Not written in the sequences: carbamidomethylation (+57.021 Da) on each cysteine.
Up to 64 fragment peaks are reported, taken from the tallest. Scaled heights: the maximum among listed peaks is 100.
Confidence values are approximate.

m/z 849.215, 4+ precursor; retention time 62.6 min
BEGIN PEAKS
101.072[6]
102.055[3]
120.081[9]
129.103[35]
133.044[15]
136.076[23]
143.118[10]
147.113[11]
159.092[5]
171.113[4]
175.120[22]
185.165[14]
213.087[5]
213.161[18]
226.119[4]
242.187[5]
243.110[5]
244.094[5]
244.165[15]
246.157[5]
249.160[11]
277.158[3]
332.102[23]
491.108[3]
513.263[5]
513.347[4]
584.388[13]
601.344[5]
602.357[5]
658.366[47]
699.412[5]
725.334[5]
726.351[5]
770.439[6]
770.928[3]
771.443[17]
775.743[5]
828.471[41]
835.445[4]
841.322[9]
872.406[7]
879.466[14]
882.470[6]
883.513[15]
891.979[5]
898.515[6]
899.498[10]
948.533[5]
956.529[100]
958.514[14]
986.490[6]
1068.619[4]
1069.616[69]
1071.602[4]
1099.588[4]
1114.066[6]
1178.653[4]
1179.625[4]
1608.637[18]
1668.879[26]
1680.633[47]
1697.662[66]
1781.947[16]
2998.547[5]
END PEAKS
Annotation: 175.12 is y(1)+ | 246.16 is y(2)+ | 601.34 is y(5)+ | 658.37 is y(6)+ | 771.44 is y(7)+ | 828.47 is y(8)+ | 899.50 is y(9)+ | 956.53 is y(10)+ | 1069.62 is y(11)+ | 213.16 is b(2)+ | 883.51 is b(8)+ | 1668.88 is b(15)+ | 1781.95 is b(16)+ | 775.74 is b(21)+++ | 882.47 is y(9)-NH3+ | 185.17 is a(2)+ | 143.12 is int. LG-CO | 171.11 is int. LG | 242.19 is int. LK | 243.11 is int. QN | 244.09 is int. NE | 332.10 is int. CGN | 101.07 is Q immonium | 102.06 is E immonium | 133.04 is C(cam) immonium
Interpretation: VLLKESNVKAEDVNELICGNVLGAGLGQNIAR (highly likely, 90%)
PTMs: only the fixed ones
Theoretical neutral mass: 3392.8086 Da
Backbone bonds with an ion: 13 of 31
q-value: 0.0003
Observed mass: 3392.831 Da

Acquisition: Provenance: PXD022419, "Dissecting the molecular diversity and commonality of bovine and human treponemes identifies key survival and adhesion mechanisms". The sample: material: cell pellet. The peptides result from digestion with trypsin. These spectra were measured on Q Exactive.